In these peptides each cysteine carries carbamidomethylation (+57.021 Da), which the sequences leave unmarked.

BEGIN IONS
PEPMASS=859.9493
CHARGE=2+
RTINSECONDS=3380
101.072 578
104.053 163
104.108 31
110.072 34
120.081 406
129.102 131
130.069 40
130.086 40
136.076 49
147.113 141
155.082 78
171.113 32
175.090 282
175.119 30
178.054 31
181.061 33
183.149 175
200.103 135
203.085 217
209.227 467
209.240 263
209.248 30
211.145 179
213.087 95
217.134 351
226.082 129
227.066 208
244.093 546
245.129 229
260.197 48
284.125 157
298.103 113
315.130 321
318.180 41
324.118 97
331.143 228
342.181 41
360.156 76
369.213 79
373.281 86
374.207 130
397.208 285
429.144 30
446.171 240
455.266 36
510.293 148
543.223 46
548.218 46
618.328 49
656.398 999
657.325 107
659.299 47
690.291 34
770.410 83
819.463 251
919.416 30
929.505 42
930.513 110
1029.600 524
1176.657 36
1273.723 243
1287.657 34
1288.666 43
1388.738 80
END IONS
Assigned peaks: Q immonium at 101.072, M immonium at 104.053, F immonium at 120.081, y1-H2O at 129.102, y1-NH3 at 130.086, Y immonium at 136.076, y1 at 147.113, int PG at 155.082, a2 at 175.090, int PL-CO at 183.149, int AQ at 200.103, b2 at 203.085, int PL at 211.145, int DP at 213.087, int PF-CO at 217.134, int QD at 244.093, int PF at 245.129, y2 at 260.197, int PGE at 284.125, int AQD at 315.130, b3 at 331.143, int PFP at 342.181, int DPF at 360.156, y3 at 373.281, int PLY at 374.207, int PGEI at 397.208, b4-NH3 at 429.144, b4 at 446.171, int PFPL at 455.266, int PGEIL at 510.293, b5 at 543.223, int PFPLY at 618.328, y6 at 656.398, int PLYPGE at 657.325, b6 at 690.291, y7 at 819.463, y9 at 1029.600, y10 at 1176.657, y11 at 1273.723, y12 at 1388.738
Likeliest peptide: MAQDPFPLYPGEILK
Confidence: 99%
Chemical formula: C81H123N17O22S
Monoisotopic mass: 1717.8749 Da
Bonds covered: 10 of 14
Measured neutral mass: 1717.884 Da

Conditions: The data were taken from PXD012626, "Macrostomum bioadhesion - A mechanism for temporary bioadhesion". The specimen is from Macrostomum lignano. Recorded for this sample: strain: DV1; material: tail tissue; extract: deglycosylated. Proteolysis: trypsin. Data were collected with HCD fragmentation on Q Exactive.